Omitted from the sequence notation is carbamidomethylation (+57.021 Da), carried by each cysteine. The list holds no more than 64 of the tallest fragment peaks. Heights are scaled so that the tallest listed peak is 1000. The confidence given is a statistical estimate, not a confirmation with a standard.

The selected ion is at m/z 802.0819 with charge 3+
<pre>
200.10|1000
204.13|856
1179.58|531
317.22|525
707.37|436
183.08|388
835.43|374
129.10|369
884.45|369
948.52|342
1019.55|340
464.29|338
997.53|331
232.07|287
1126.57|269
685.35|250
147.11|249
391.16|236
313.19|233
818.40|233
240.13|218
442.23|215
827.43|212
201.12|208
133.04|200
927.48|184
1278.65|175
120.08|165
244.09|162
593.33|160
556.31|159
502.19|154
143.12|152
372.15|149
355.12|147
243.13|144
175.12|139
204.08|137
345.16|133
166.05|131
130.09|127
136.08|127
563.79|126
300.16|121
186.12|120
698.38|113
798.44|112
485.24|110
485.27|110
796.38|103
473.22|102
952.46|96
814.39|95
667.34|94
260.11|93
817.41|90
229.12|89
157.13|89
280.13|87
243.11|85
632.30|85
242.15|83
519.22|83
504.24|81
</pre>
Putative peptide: AQIEKQEGIEVCALQNEFLGK
Confidence: confident, 99%
Chemical formula: C104H170N28O35S
Precursor mass error: +5.6 ppm
Share of listed intensity explained: 82%
From protein: Microtubule-actin cross-linking factor 1, isoforms 1/2/3/4/5 (MACF1, Q9UPN3)
Protein positions: 2776-2796
Neutral mass: 2403.224 Da
Order not shown by the fragments: A1-Q2, K5-Q6
Annotation:
mz,ion
120.08,Imm-F
129.10,y1-H2O
130.09,y1-NH3
133.04,Imm-C(cam)
147.11,y1
183.08,b2-NH3
186.12,y2-H2O
200.10,b2
201.12,int. EV-CO
204.08,int. CA-CO
204.13,y2
229.12,int. EV
232.07,int. CA
242.15,int. QI
243.11,int. QN
243.13,int. IE
244.09,int. NE
260.11,int. VC
300.16,int. EGI
313.19,b3
317.22,y3
345.16,int. CAL
372.15,int. QNE
391.16,int. NEF
442.23,b4
464.29,y4
473.22,int. CALQ
485.24,int. LQNE
504.24,int. NEFL
519.22,int. QNEF
563.79,b10^2+
593.33,y5
698.38,b6
707.37,y6
817.41,y7-H2O
818.40,y7-NH3
827.43,b7
835.43,y7
884.45,b8
948.52,y8
997.53,b9
1019.55,y9
1126.57,b10
1179.58,y10
1278.65,y11

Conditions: Sample: Homo sapiens. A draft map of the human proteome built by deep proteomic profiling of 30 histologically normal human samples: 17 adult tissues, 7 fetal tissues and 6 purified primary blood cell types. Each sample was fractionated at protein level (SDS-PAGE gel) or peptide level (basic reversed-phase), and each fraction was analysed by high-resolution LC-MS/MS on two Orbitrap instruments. Experimental condition: clinical group: histologically normal; time: adult; material: gallbladder; extract: basic reversed-phase peptide fractionation; method: basic reversed-phase fractionation, LTQ Orbitrap Elite; fraction: 10. Proteins were digested with trypsin. Peptide fragmentation: HCD.